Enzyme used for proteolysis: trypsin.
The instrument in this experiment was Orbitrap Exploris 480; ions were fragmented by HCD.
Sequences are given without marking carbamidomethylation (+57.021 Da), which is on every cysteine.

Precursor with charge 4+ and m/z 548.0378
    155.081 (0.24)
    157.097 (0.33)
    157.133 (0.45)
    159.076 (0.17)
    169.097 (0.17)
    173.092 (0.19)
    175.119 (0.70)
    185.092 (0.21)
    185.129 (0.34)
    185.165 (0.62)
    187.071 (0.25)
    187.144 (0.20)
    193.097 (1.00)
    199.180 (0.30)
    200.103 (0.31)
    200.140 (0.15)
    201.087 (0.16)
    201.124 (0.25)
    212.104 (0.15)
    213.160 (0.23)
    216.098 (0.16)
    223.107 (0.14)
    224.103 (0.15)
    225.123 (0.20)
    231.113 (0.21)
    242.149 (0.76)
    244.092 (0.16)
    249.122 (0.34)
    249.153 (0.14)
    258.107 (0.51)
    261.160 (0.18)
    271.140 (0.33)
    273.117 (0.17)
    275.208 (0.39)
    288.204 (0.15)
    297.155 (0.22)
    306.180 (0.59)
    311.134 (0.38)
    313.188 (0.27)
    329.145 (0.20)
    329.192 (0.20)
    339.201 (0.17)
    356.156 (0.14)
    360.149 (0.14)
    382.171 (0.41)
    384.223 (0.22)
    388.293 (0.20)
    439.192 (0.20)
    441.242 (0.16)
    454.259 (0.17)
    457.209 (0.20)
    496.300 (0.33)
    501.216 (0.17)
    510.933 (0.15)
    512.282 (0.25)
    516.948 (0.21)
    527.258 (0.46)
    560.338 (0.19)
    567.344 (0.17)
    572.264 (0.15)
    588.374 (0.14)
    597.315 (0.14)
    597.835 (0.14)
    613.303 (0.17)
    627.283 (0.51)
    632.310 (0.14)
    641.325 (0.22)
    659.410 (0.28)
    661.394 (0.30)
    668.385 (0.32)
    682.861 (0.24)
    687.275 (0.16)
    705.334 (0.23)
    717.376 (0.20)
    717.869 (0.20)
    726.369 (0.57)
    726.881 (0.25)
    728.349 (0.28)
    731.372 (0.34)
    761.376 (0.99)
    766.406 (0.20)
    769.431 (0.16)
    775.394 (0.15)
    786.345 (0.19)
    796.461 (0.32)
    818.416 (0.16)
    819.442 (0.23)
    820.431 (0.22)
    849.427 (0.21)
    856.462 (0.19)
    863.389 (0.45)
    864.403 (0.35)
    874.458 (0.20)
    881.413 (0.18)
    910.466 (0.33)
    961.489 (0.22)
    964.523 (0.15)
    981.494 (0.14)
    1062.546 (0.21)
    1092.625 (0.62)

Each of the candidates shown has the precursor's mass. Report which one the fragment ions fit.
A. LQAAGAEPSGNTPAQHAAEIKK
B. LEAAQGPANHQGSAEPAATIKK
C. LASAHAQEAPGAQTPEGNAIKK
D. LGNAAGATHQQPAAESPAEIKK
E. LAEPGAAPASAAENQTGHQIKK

Candidate A, LQAAGAEPSGNTPAQHAAEIKK. In terms of matched b and y ions, the counts are 14 for A, 3 for B, 3 for C, 3 for D and 3 for E.

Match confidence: 99%
Assigned peaks:
* 225.123 = b2-NH3
* 242.149 = b2
* 275.208 = y2
* 313.188 = b3
* 384.223 = b4
* 388.293 = y3
* 441.242 = b5
* 454.259 = y8-NH3^2+
* 512.282 = b6
* 516.948 = y15^3+
* 588.374 = y5
* 641.325 = b7
* 659.410 = y6
* 682.861 = y13^2+
* 717.376 = y14-H2O^2+
* 717.869 = y14-NH3^2+
* 766.406 = y15-NH3^2+
* 796.461 = y7
* 1092.625 = y10